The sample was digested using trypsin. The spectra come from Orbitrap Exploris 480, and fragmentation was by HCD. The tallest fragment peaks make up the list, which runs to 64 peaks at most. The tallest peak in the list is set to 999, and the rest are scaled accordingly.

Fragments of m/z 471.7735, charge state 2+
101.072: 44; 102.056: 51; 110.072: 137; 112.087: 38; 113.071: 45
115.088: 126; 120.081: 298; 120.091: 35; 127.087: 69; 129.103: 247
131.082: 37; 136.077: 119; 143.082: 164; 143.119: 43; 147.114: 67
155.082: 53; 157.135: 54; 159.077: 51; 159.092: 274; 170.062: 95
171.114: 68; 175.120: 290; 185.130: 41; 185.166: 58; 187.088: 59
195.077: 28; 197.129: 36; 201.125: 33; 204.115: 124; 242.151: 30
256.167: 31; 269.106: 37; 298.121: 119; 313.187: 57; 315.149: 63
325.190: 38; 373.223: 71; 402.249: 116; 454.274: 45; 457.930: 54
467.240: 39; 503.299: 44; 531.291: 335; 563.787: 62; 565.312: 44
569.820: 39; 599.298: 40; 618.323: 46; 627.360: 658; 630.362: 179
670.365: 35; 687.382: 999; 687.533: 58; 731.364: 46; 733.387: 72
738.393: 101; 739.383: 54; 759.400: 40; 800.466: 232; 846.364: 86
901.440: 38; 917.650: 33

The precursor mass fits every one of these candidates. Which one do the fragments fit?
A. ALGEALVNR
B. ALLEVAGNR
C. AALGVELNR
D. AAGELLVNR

Which one? C, AALGVELNR. Matched b and y ions by option: 3 for A, 2 for B, 9 for C and 3 for D.

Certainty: very high
Peak labels:
102.056  Imm-E
112.087  Imm-R-NH3
115.088  a2
143.082  b2
175.120  y1
242.151  int(ALG)
256.167  b3
313.187  b4
402.249  y3
531.291  y4
630.362  y5
687.382  y6
800.466  y7